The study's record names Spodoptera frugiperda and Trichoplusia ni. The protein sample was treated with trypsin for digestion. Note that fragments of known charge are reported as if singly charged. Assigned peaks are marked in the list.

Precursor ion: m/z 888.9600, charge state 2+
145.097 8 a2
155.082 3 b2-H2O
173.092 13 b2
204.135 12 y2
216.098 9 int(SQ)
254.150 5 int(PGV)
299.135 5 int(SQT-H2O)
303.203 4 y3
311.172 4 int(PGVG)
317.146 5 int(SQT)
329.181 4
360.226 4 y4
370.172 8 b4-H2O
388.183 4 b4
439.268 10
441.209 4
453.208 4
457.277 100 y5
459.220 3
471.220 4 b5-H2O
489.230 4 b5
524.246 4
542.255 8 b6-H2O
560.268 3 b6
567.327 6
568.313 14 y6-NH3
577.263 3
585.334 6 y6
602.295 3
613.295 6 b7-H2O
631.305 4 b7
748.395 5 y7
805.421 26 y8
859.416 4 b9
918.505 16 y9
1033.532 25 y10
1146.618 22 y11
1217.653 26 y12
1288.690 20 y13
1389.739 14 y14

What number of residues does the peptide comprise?
Its length is 18 residues.

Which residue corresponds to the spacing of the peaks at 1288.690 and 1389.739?
It works out to 101.049, which fits threonine (T) (residue mass 101.048).

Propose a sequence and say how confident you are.
TASQTAALDIGYQPGVGK (99%)

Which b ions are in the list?
b2, b4, b5, b6, b7 and b9.

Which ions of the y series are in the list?
y2, y3, y4, y5, y6, y7, y8, y9, y10, y11, y12, y13 and y14.

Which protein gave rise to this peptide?
NADH-ubiquinone oxidoreductase 75 kDa subunit, mitochondrial (LOC113507638, A0A7E5WZL6, Trichoplusia ni), residues 528 to 545 (shared; other genes: 1).

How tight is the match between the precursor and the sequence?
Calculated m/z 888.9600 implies an error of 0.0 ppm.